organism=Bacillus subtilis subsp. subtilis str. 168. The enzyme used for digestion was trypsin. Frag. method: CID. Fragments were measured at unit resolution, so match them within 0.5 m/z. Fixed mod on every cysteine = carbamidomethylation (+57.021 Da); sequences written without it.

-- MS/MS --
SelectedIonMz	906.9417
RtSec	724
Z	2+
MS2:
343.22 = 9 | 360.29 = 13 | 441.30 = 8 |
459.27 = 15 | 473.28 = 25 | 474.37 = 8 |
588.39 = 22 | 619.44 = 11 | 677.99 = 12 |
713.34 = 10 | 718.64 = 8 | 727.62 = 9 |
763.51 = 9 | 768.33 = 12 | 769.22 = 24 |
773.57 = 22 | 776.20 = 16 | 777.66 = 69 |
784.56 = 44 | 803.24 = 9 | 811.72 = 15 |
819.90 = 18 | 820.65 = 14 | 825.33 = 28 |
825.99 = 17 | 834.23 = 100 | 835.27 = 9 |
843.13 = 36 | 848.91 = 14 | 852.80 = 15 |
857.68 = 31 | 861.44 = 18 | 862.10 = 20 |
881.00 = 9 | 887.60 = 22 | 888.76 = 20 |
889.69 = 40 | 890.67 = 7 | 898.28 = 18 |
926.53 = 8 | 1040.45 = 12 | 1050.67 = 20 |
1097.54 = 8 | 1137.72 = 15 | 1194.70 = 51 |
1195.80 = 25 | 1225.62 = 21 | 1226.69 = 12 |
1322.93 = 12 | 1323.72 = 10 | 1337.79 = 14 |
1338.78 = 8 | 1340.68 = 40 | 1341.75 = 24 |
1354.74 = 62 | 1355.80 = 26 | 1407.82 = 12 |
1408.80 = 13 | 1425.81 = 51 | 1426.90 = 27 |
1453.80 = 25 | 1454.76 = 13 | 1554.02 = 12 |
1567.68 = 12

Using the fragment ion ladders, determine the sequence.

Precursor m/z 906.9417 at 2+ works out to 1811.869 Da neutral mass.

Reading the y ions from the C-terminus, with water plus a proton (19.018) as the start:
y? 473.28: +454.26 = a gap that this step does not resolve
y? 588.39: +115.11 = D
y? 773.57: +185.18 = a gap (could be A + N, or G + K/Q, in either order)
y? 887.60: +114.03 = N
y? 1050.67: +163.07 = Y
y? 1137.72: +87.05 = S
y? 1194.70: +56.98 = G
y? 1354.74: +160.04 = C(+57.02)
y? 1425.81: +71.07 = A
y? 1554.02: +128.21 = K/Q
Step from the last y ion to MH+: 258.86 = a gap (could be C(+57.02) + V, or K/Q + M, in either order)

The b ions, taken from the N-terminus, build up from a proton (1.007):
b? 459.27: +458.26 = a gap that this step does not resolve
b? 619.44: +160.17 = C(+57.02)
b? 763.51: +144.07 = a gap (could be G + S, in either order)
b? 926.53: +163.02 = Y
b? 1040.45: +113.92 = N
b? 1097.54: +57.09 = G
b? 1225.62: +128.08 = K/Q
b? 1340.68: +115.06 = D
b? 1453.80: +113.12 = L/I
b? 1567.68: +113.88 = N
From the last b ion to the whole peptide (MH+ - H2O): 227.19 = a gap (could be A + R, or K/Q + V, or L/I + N, in either order)

That gives <gap 258.86>(K/Q)ACGSYNG(K/Q)DLN<gap 227.19>; these steps do not settle the rest. Any L could be I.

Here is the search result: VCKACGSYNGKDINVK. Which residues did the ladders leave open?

VC[Carbamidomethyl] weighs 259.099, for the gap of 258.86.
VK weighs 227.163, for the gap of 227.19.
The peptide's calculated mass is 1811.866 Da.

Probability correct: 99%
Labelled peaks:
- b15^2, 834.23
- y14^2, 777.66
- y12, 1354.74
- y11, 1194.70
- y13, 1425.81
- b14^2, 784.56
- b12, 1340.68
- y15^2, 857.68
- y13 isotope, 1426.90
- y12 isotope, 1355.80
- b13, 1453.80
- y4, 473.28
- y11 isotope, 1195.80
- b12 isotope, 1341.75
- y7, 773.57
- y5, 588.39
- y8, 887.60
- b11, 1225.62
- y9, 1050.67
- parent-H2O^2, 898.28
- y10, 1137.72
- b4, 459.27
- y3 or a3, 360.29
- y13-NH3, 1408.80
- b13 isotope, 1454.76
- b11 isotope, 1226.69
- y12^2, 677.99
- y14, 1554.02
- b14, 1567.68
- b9, 1040.45
- b5, 619.44
- b7, 763.51
- b13^2, 727.62
- y3-NH3, 343.22
- b10, 1097.54
- y4 isotope, 474.37
- b4-H2O, 441.30
- b13-H2O^2, 718.64
- b8, 926.53